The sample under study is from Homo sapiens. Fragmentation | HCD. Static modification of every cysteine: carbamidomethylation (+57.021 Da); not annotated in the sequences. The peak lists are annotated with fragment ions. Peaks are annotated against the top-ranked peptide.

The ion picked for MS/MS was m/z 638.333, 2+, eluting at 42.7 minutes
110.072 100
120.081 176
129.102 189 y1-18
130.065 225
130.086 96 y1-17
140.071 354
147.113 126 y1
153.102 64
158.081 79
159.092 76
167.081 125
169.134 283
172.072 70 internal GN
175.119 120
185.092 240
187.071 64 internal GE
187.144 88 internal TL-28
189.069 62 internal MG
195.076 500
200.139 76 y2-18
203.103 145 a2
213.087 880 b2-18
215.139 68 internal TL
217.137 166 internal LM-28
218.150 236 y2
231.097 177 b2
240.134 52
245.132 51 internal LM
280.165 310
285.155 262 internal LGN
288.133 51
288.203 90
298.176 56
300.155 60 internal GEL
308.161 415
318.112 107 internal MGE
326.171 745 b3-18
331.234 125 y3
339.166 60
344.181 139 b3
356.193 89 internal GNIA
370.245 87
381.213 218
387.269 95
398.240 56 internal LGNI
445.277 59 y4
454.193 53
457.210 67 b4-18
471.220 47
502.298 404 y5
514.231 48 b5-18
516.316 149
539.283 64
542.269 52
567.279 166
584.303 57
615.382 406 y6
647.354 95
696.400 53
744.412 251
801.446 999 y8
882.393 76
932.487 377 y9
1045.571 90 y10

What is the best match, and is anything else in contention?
{"ETLMGELGNIAK": "high"}

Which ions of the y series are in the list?
y1, y2, y3, y4, y5, y6, y8, y9 and y10.

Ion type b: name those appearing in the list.
b2 and b3.

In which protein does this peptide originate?
Guanine deaminase (GDA, Q9Y2T3), residues 220 to 231.

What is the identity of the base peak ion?
m/z 801.446 is assigned as y8, that is, the last 8 residues (GELGNIAK), charge 1+.